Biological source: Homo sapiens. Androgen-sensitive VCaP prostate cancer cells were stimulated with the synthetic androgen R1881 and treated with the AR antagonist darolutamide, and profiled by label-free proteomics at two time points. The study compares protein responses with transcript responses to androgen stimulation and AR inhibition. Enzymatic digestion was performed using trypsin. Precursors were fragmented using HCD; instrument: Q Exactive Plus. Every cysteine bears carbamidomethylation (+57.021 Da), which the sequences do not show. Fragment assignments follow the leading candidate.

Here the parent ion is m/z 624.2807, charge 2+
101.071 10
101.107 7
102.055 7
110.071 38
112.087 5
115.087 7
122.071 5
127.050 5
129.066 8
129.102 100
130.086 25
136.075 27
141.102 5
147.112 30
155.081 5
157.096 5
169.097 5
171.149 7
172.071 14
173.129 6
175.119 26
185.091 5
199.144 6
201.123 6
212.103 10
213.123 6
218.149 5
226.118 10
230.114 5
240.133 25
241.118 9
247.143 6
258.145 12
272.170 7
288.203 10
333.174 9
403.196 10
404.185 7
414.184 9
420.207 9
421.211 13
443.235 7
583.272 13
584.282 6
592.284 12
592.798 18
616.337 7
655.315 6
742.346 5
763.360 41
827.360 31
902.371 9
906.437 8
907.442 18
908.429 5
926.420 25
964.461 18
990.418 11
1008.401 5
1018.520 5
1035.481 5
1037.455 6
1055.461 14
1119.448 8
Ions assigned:
147.112,y1+ +K
333.174,y3+ +GE
420.207,y4+ +S
583.272,y5+ +Y
827.360,y7+ +PM[+15.9949]
414.184,y7++
990.418,y8+ +Y
1119.448,y9+ +E
258.145,b2+ +KE
421.211,b3+ +Y
129.102,y1-H2O+
130.086,y1-NH3+
763.360,y7-CH4SO+
926.420,y8-CH4SO+
1055.461,y9-CH4SO+
240.133,b2-H2O+
241.118,b2-NH3+
403.196,b3-H2O+
404.185,b3-NH3+
1037.455,b9-CH4SO+
101.107,a1+
592.284,p-CH4SO++
102.055,E immonium
136.075,Y immonium
Peptide matches: {"KEYPM[+15.9949]YSGEK": "probable"}
PTMs: oxidation on M5
Calculated mass: 1246.5540 Da
Mass error: -5.7 ppm
Share of listed intensity explained: 57%
Backbone bonds with an ion: 7 of 9
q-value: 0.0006
Protein: All-trans-retinol 13,14-reductase (RETSAT, Q6NUM9)
Location: 165-174
Protein's organism: Homo sapiens
Order taken from the database: P4-M5, G8-E9